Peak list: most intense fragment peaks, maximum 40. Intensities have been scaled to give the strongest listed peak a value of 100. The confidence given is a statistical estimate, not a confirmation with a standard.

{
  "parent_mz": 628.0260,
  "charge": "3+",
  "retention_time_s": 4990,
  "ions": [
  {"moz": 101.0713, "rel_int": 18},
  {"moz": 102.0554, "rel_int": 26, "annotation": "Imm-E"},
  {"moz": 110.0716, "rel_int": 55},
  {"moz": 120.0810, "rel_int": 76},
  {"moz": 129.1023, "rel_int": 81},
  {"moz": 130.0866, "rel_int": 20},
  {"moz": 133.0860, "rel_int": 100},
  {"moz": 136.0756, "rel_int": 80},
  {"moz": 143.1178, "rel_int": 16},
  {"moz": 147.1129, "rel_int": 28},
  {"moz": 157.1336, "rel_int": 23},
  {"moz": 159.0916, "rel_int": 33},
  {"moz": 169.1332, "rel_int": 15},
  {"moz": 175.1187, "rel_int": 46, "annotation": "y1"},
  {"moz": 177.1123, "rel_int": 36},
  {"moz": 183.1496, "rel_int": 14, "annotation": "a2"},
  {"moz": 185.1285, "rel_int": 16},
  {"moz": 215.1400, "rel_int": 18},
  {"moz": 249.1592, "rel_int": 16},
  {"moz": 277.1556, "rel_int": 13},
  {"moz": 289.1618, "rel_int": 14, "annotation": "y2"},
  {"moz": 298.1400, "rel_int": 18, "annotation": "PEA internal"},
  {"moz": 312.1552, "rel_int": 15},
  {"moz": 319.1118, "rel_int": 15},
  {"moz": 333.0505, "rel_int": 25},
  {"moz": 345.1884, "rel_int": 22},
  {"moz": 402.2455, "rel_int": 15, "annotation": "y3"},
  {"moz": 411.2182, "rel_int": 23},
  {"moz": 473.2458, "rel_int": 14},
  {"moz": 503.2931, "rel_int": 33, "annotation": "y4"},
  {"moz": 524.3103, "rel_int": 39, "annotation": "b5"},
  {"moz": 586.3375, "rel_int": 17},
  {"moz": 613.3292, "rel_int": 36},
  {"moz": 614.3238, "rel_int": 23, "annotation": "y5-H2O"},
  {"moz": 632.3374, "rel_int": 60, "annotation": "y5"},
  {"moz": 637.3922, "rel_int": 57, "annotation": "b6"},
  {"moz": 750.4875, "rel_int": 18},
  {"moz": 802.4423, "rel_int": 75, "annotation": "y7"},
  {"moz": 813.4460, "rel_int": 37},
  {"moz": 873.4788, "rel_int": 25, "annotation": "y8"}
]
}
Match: IPEALIIASTAGIETLNR
P(correct): 0.99
Chemical formula: C83H144N22O27
Monoisotopic mass: 1881.0571 Da
Precursor mass error: -0.5 ppm
Intensity explained: 34%
Backbone bonds with an ion: 9 of 17
From protein: Protein transport protein Sec31A (Sec31, A0A0B4LEZ1)
Position in protein: 587-604
Order not fixed by the main ion series: I1-L5, I7-T10, G12-I13

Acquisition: Source organism: Drosophila melanogaster. Cleaved with trypsin. Instrument: Q Exactive (fragmentation by HCD).